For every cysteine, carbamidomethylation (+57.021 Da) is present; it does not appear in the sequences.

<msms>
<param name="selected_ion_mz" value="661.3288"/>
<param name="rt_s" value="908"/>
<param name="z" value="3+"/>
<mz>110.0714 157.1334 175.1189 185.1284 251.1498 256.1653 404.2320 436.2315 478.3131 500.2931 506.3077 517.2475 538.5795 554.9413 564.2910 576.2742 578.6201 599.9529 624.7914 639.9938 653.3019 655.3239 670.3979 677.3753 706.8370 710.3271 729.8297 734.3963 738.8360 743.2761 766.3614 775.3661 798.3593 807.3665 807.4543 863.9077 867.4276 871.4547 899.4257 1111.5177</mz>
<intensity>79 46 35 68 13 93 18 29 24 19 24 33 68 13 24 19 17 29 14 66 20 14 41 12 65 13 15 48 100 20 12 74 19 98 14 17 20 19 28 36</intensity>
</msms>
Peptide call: ALALHGTCTGEHGIGM[Oxidation]GKR [99%]
PTMs: oxidation on M16
Formula: C81H136N28O26S2
Monoisotopic mass: 1980.9622 Da
Error: +1.2 ppm
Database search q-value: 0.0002
Protein match: Probable D-lactate dehydrogenase, mitochondrial (LDHD, Q86WU2)
Position in protein: 455-473
Measured neutral mass: 1980.965 Da
Explained peaks:
  110.0714 imm(H)
  157.1334 a2
  175.1189 y1
  185.1284 b2
  251.1498 internal LH
  256.1653 b3
  404.2320 y8-CH4SO++
  436.2315 y8++
  478.3131 a5
  500.2931 y5-CH4SO
  506.3077 b5
  564.2910 y5
  576.2742 y16+++
  599.9529 y17+++
  624.7914 b12++
  639.9938 p-CH4SO+++
  653.3019 b13++
  655.3239 p-H2O+++
  670.3979 y7-CH4SO
  677.3753 y6
  706.8370 y14-CH4SO++
  710.3271 y13++
  729.8297 y14-H2O++
  734.3963 y7
  738.8360 y14++
  775.3661 y15-CH4SO++
  798.3593 y15-H2O++
  807.3665 y15++
  807.4543 y8-CH4SO
  863.9077 y16++
  867.4276 y17-CH4SO++
  871.4547 y8
  899.4257 y17++
  1111.5177 b11

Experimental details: Organism(s): Homo sapiens. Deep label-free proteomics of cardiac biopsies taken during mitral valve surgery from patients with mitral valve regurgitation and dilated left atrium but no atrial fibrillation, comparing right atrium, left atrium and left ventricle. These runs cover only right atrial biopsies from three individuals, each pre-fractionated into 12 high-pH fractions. Recorded for this sample: material: right atrium biopsy; clinical group: mitral valve regurgitation; fraction: 11. The digesting enzyme was trypsin. Precursors were fragmented using HCD; instrument: Q Exactive.